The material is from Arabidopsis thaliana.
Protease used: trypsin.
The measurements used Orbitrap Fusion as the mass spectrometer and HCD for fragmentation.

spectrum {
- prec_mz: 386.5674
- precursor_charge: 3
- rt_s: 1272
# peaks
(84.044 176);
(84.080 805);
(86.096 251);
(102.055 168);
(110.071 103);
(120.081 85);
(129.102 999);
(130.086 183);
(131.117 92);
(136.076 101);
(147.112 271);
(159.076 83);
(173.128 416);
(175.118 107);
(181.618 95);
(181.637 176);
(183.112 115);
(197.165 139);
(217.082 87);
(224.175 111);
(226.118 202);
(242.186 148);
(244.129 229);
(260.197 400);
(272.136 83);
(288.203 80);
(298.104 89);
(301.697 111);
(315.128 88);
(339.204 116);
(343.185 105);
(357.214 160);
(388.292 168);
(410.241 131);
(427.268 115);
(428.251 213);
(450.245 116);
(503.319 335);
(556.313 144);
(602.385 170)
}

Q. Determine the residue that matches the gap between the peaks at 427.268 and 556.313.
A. The spacing of 129.045 matches glutamate (E), whose residue mass is 129.043.

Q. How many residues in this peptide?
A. 10 residues in total.

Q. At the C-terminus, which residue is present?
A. Lysine [K].

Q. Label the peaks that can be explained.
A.
mz,ion
84.044,E-H2O immonium
84.080,K-NH3 immonium
86.096,L/I immonium
102.055,E immonium
129.102,y(1)-H2O
130.086,y(1)-NH3
147.112,y(1)
224.175,b(2)-H2O
242.186,b(2)
260.197,y(2)
301.697,y(5)^2
315.128,int QGE
357.214,y(6)-H2O^2
388.292,y(3)
410.241,b(4)-NH3
427.268,b(4)
450.245,y(8)-NH3^2
503.319,y(4)
556.313,b(5)
602.385,y(5)

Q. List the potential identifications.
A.
#1 KLQGEVDKLK (99%)

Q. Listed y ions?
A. y1, y2, y3, y4 and y5.

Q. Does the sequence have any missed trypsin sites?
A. 2 found, after K1 and K8.